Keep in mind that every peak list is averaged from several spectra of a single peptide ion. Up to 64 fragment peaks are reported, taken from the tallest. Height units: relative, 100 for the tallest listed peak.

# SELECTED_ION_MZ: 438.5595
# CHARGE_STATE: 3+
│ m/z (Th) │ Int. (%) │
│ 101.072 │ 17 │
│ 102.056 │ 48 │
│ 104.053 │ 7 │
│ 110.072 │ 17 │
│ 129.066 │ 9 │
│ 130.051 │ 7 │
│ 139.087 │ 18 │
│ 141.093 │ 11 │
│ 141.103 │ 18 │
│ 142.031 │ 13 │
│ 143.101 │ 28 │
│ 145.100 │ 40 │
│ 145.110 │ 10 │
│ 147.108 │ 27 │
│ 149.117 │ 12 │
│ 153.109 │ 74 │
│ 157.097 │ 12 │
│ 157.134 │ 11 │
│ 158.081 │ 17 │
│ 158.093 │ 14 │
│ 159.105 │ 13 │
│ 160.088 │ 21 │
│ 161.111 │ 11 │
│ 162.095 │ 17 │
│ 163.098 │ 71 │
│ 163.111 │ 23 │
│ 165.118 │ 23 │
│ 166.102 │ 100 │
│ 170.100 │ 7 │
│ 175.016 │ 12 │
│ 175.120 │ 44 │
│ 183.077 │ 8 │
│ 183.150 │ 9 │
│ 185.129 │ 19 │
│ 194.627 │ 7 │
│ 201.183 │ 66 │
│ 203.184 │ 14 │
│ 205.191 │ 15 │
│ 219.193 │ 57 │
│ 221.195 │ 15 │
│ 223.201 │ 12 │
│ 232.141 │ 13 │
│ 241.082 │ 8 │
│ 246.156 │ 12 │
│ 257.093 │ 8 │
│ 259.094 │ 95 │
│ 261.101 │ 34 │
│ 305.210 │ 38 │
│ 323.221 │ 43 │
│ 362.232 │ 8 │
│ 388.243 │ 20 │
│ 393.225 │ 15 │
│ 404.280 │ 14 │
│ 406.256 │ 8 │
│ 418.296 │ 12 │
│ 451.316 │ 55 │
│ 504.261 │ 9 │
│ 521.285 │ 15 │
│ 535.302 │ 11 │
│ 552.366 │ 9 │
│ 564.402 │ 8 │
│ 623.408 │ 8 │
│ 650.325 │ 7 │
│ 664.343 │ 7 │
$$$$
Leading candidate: [+304.2054]-TEEEQFAR
ID confidence: very likely, 90%
Modifications: an iTRAQ 8-plex tag on the N-terminus; Molecular formula: C49[13C]7H88N15[15N]O20; Calculated monoisotopic mass: 1312.6566 Da; Cleavages seen: 7 of 7; Protein: Alanine--tRNA ligase (alaS, P00957); Organism: Escherichia coli; Stretches of unproven order: none
Marked peaks:
mz,ion
102.056,Imm-E
175.120,y1+
305.210,intact tag
101.072,Imm-Q
393.225,y3+
521.285,y4+
158.093,y1-NH3+
246.156,y2+
535.302,b2+
504.261,y4-NH3+
406.256,b1+
664.343,b3+
650.325,y5+

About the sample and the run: This sample is of Escherichia coli origin. The experiment used HCD for fragmentation.